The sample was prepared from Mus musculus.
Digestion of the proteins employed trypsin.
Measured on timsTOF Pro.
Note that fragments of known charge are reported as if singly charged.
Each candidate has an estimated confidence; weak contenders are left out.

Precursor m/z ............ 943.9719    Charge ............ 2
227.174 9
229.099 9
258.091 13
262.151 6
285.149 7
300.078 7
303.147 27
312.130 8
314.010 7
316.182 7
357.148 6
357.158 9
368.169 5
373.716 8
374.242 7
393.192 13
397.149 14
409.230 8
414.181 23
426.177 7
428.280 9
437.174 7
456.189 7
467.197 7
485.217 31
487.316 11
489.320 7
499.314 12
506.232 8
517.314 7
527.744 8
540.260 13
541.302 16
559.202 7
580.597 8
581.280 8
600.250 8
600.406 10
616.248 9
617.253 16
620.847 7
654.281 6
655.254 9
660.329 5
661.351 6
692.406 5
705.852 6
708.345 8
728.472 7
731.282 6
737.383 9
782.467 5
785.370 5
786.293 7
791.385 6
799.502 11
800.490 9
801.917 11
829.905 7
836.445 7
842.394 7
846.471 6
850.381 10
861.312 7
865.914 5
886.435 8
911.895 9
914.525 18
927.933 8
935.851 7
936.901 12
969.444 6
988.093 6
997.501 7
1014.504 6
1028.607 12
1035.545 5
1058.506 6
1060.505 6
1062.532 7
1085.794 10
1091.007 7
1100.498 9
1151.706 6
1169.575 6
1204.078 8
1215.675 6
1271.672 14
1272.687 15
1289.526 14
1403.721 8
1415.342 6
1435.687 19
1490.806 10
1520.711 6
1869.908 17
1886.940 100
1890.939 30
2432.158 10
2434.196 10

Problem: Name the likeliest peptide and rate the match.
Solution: {"GPMQAMN[+0.9840]EIDAQLLLNK": "95%"}

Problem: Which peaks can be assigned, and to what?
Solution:
* 1886.940 = precursor
* 485.217 = b5
* 414.181 = b4
* 914.525 = y8
* 397.149 = b4-NH3
* 1271.672 = y11
* 487.316 = y4
* 799.502 = y7
* 600.406 = y5
* 616.248 = b6
* 737.383 = y13++
* 374.242 = y3
* 728.472 = y6
* 731.282 = b7
* 782.467 = y7-NH3

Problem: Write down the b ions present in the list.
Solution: b4, b5, b6 and b7.